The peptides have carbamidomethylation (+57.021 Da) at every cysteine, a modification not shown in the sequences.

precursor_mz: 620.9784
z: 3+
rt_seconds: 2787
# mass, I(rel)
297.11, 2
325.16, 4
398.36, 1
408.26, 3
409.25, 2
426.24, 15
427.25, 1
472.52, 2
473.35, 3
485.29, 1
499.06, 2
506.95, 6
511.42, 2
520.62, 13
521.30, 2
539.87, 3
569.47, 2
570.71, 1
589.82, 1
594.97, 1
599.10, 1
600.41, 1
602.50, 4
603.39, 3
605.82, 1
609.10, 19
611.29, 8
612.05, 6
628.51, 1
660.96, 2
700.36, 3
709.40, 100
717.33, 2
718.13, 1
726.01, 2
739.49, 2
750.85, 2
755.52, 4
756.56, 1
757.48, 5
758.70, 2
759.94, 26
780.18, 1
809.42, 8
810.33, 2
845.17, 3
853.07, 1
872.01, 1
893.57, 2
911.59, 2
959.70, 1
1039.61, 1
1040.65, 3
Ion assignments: 511.42 y4, 472.52 y7^2 +R[Label:13C(6)15N(4)]HE, 709.40 y11^2, 473.35 y11^3, 759.94 y12^2 +T, 809.42 y13^2 +V, 700.36 y11-18^2, 325.16 b3-18, 426.24 b4-18, 520.62 y8-18^2 or b13-18^3, 427.25 b4-18 13C
ID: ENVTPVYDR[Label:13C(6)15N(4)]HELNEK[Label:13C(6)15N(2)], probability 0.99
Mods: a heavy SILAC label on R9 and a heavy SILAC label on K15 | Theoretical neutral mass: 1859.9133 Da | Precursor mass error: +0.1 ppm | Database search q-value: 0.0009 | Protein: 4-hydroxy-tetrahydrodipicolinate reductase (dapB, A6QGU7) | Residues: 159-173 | Protein's organism: Staphylococcus aureus | Neutral mass: 1859.913 Da | Order not shown by the fragments: E1-N2, P5-D8, R9-E11, L12-K15

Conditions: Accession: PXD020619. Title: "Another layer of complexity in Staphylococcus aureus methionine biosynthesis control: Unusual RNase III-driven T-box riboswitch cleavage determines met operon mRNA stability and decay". The biological source of the sample is Staphylococcus aureus subsp. aureus str. Newman. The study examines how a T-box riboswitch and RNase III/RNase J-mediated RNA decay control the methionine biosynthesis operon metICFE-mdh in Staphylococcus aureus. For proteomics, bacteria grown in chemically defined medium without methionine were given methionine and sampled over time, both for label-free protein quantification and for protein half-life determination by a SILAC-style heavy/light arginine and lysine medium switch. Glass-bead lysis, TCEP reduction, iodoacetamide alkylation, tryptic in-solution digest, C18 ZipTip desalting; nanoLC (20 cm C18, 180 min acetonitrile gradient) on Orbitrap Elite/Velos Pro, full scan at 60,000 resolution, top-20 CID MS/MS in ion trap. enzyme=trypsin. Spectra were acquired by CID fragmentation. MS2 resolution: low (0.5 m/z tolerance).